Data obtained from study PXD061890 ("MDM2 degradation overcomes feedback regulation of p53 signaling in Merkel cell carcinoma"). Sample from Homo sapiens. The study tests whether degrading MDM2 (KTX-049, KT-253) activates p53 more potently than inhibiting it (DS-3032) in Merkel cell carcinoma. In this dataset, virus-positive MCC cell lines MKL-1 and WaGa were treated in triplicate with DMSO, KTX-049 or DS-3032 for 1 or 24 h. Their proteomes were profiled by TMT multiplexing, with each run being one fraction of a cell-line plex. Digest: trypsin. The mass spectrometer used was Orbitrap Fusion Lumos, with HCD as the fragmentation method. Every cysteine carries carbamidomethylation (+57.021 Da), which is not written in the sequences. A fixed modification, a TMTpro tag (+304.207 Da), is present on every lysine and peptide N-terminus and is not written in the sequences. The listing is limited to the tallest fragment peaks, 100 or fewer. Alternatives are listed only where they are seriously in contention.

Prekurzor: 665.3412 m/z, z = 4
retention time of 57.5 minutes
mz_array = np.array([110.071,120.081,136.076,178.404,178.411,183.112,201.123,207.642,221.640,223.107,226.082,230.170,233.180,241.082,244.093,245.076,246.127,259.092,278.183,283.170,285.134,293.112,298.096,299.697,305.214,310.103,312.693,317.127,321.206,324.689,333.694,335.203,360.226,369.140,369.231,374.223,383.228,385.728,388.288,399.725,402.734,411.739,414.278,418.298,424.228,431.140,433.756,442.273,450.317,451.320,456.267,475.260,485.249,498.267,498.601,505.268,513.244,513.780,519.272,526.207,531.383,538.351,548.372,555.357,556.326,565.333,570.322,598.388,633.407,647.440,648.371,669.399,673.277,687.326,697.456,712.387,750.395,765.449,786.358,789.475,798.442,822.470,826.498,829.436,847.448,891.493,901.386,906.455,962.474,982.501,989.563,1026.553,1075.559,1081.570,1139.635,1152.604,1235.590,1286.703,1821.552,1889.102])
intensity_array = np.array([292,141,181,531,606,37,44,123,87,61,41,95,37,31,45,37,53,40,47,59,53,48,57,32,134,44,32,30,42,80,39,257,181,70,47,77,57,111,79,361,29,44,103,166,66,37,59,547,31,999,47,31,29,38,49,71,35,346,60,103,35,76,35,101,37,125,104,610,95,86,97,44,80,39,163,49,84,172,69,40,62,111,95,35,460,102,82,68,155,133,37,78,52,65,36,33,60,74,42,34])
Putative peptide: HLNEIDLFHCIDPN[Ammonia-loss]DSK
Confidence in the match: fair
What each peak is: 451.320 is y1 | 442.273 is b1 | 847.448 is y5 | 399.725 is b4++ | 513.780 is b6++ | 110.071 is immonium H | 335.203 is b3++ | 962.474 is y6 | 120.081 is immonium F | 305.214 is whole tag | 570.322 is b7++ | 526.207 is internal-HCID | 414.278 is a1 | 555.357 is b2 | 221.640 is b1++ | 750.395 is y4 | 1026.553 is b6 | 538.351 is y2 | 1286.703 is b8 | 505.268 is b6-NH3++ | 906.455 is b12++ | 424.228 is y5++ | 798.442 is b4 | 1235.590 is y8 | 298.096 is internal-HC | 285.134 is internal-FH | 1075.559 is y7 | 712.387 is b9++ | 278.183 is b2++ | 456.267 is b5++ | 244.093 is internal-NE | 310.103 is internal-DPN[Ammonia-loss] | 669.399 is b3 | 226.082 is internal-NE-H2O | 1139.635 is b7 | 513.244 is internal-DLFH | 829.436 is y5-H2O | 475.260 is b9+++